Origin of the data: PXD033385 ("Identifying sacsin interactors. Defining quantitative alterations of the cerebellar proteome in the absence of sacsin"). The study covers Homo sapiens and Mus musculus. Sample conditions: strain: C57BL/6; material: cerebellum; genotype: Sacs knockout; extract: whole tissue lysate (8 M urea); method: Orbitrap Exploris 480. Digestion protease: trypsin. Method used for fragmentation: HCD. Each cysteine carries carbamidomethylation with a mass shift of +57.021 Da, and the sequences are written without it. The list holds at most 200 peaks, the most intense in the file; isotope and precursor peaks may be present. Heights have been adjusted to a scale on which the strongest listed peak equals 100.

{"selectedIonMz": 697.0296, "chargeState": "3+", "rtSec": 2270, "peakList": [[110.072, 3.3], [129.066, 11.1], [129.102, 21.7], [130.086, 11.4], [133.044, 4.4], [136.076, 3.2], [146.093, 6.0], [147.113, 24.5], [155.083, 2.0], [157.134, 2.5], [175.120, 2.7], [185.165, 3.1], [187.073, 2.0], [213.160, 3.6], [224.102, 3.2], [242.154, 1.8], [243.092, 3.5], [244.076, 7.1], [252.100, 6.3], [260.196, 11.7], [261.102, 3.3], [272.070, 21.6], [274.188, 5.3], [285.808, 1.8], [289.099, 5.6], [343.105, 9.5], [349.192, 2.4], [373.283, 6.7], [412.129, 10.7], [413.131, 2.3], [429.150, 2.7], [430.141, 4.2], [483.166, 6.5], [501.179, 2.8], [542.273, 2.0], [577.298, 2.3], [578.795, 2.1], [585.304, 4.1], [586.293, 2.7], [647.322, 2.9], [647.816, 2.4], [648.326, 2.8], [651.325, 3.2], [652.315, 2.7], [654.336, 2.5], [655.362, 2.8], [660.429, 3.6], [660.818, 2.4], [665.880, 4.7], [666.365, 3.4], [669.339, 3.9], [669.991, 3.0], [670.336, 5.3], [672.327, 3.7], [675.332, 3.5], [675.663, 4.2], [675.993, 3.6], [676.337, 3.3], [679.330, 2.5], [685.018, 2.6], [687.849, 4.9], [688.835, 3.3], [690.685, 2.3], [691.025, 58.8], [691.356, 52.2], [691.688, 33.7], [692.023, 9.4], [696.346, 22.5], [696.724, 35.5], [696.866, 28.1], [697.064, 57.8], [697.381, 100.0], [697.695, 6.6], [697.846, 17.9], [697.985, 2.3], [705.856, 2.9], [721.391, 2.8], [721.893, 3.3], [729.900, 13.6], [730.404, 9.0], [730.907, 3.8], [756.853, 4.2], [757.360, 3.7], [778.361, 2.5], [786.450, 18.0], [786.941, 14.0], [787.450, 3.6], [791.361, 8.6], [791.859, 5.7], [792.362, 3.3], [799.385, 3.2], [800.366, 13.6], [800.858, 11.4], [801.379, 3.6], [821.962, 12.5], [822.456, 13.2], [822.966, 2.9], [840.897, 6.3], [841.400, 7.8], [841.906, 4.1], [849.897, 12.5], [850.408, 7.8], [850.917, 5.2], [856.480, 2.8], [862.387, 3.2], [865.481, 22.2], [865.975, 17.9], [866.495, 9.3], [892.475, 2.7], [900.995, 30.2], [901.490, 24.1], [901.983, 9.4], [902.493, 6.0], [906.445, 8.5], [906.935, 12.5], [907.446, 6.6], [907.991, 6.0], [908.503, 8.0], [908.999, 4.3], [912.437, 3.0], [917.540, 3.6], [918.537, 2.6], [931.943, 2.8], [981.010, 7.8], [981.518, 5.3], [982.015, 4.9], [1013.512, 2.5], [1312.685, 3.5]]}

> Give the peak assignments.
y1	147.113
y2	260.196
y3	373.283
y6	660.429
y8	917.540
y11^2+	665.880
y12^2+	729.900
y13^2+	786.450
y14^2+	821.962
y15^2+	865.481
y16^2+	900.995
y17^2+	981.010
b2	289.099
y1-18	129.102
y1-17	130.086
y12-17^2+	721.391
y15-18^2+	856.480
y16-17^2+	892.475
b2-17	272.070
b3-17	343.105
b4-18	429.150
b4-17	430.141
b5-17	501.179
b13-18^2+	756.853
b14-18^2+	800.366
b14-17^2+	800.858
b15-18^2+	849.897
b16-18^2+	906.445
b16-17^2+	906.935
a2	261.102
prec-18^3+	691.025
internal-VL-28	185.165
internal-VL	213.160
internal-QRQE	542.273
imm. C(cam)	133.044
prec-18^3+ 13C	691.356
prec-18^3+ 13C2	691.688
prec-18^3+ 13C3	692.023
y12-17^2+ 13C	721.893
y12^2+ 13C	730.404
y12^2+ 13C2	730.907
b13-18^2+ 13C	757.360
y14^2+ 13C	822.456
y15^2+ 13C	865.975
y16^2+ 13C	901.490
y8 13C	918.537
y17^2+ 13C	981.518
y17^2+ 13C2	982.015

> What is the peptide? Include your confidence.
1) QCASAIQRQEEQTSVLLK, almost certain

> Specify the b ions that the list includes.
b2.

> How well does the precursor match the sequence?
Expected m/z 697.0284; deviation +1.7 ppm.

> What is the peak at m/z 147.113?
The ion y1 accounts for m/z 147.113: the last residue (K), charge 1+.